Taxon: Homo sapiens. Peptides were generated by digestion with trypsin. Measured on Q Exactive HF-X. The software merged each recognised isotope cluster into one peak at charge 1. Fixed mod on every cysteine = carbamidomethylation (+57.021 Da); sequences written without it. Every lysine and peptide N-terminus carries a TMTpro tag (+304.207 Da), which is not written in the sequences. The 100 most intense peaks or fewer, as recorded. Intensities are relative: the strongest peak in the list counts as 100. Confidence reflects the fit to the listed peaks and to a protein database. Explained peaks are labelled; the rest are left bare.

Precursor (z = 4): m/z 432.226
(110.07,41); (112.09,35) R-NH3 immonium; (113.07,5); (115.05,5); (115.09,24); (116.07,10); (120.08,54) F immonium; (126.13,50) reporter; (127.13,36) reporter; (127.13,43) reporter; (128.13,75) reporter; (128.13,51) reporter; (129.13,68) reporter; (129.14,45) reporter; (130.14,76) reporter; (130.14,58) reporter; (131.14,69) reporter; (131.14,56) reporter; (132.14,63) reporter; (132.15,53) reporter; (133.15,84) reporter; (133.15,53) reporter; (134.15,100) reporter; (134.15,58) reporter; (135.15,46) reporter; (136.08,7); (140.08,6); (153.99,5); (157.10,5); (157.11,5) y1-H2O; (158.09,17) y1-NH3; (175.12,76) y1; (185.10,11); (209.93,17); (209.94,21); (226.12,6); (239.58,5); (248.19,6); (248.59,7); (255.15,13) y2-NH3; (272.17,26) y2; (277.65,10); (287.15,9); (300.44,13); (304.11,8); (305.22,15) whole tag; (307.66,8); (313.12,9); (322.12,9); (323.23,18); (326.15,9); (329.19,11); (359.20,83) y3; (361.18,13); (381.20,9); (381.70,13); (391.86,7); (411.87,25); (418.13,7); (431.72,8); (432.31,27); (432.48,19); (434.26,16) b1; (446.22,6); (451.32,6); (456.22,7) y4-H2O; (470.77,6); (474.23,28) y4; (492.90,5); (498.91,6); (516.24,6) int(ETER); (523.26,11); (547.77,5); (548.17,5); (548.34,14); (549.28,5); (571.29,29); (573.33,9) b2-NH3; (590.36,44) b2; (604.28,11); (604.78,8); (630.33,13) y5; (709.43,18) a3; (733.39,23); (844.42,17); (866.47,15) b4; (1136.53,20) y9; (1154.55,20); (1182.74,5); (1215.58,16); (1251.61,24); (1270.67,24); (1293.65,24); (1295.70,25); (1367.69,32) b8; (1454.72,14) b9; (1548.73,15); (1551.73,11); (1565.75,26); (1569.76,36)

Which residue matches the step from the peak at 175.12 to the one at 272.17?
The residue matching the gap of 97.05 is proline (P), residue mass 97.05.

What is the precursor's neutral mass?
1724.875 Da, calculated as (m/z − 1.00728) × 4.

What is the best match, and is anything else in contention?
ERFETERN[+0.9840]SPR (very strong, 98%)

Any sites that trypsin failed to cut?
2 missed: after R2 and R7.

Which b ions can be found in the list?
b1, b2, b4, b8 and b9.

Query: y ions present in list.
y1, y2, y3, y4, y5 and y9.

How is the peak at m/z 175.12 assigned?
m/z 175.12 corresponds to y1, i.e. the last residue (R), charge 1+.